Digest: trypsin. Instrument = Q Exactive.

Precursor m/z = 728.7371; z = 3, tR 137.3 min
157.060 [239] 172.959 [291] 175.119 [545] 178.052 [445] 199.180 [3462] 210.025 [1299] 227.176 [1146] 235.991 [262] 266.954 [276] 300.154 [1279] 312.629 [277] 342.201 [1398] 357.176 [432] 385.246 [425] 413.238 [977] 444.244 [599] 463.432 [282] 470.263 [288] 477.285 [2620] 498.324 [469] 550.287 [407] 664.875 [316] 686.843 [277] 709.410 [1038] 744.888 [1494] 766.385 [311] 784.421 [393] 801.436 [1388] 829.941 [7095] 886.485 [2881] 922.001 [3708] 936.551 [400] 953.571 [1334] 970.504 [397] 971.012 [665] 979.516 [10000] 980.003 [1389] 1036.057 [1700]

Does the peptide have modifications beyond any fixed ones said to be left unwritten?
Yes. Modification entry: carbamidomethylation on C8.

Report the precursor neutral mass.
From (m/z − 1.00728) × 3 we get 2183.189 Da.

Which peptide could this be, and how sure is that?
{"IIDALGLC(+57.02)LFDNLPGLQRR": "very high"}

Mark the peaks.
175.119 is y1 +R; 953.571 is y8; 477.285 is y8++; 664.875 is y11++ +LFD; 744.888 is y12++ +C(+57.02); 801.436 is y13++ +L; 829.941 is y14++ +G; 886.485 is y15++ +L; 922.001 is y16++ +A; 979.516 is y17++ +D; 1036.057 is y18++ +I; 227.176 is b2 +II; 342.201 is b3 +D; 413.238 is b4 +A; 709.410 is y6-NH3; 970.504 is y17-H2O++; 971.012 is y17-NH3++; 199.180 is a2; 385.246 is a4; 300.154 is int IDA; 357.176 is int DALG

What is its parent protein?
RNA helicase (C3747_29g134, A0A2V2X3U0, Trypanosoma cruzi), residues 895 to 913 (shared; other genes: 1).